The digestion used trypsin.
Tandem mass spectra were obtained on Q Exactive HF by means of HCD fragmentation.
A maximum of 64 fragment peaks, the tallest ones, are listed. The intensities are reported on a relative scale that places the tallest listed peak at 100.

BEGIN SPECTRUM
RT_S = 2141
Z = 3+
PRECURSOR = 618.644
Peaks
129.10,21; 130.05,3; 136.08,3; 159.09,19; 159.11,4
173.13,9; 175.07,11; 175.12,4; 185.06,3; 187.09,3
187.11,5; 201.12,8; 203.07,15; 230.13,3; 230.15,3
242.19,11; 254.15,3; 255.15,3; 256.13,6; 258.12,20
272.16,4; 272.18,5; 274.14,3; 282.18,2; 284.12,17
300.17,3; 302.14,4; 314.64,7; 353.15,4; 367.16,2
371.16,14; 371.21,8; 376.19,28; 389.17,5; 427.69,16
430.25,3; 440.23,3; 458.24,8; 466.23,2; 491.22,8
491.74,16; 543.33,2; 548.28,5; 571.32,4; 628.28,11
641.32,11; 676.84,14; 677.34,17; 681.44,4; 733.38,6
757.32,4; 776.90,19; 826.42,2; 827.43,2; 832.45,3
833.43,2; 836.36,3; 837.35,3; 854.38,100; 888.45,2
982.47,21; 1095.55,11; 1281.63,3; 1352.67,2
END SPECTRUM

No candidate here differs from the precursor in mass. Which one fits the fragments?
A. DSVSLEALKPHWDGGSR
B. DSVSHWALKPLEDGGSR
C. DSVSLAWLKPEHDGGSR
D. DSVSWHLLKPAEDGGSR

It is C, DSVSLAWLKPEHDGGSR.

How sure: secure, 99%
Fragment annotation:
mz,ion
159.09,Imm-W
159.11,SV-CO internal
173.13,SL-CO internal
175.07,a2
175.12,y1
185.06,b2-H2O
187.11,SV internal
201.12,SL internal
203.07,b2
230.13,AW-CO internal
242.19,LK internal
254.15,SLA-H2O internal
258.12,AW internal
272.16,SLA internal
272.18,WL-CO internal
274.14,a3
284.12,b3-H2O
300.17,WL internal
302.14,b3
314.64,y6^2
371.16,b4-H2O
371.21,LAW internal
376.19,y4
389.17,b4
427.69,y8^2
458.24,SLAW internal
491.22,y5
491.74,y9^2
548.28,y10^2
628.28,y6
641.32,y11^2
676.84,y12^2
677.34,y12^2+i
733.38,y13^2
757.32,y7
776.90,y14^2
836.36,y8-H2O
837.35,y8-NH3
854.38,y8
982.47,y9
1095.55,y10
1281.63,y11
1352.67,y12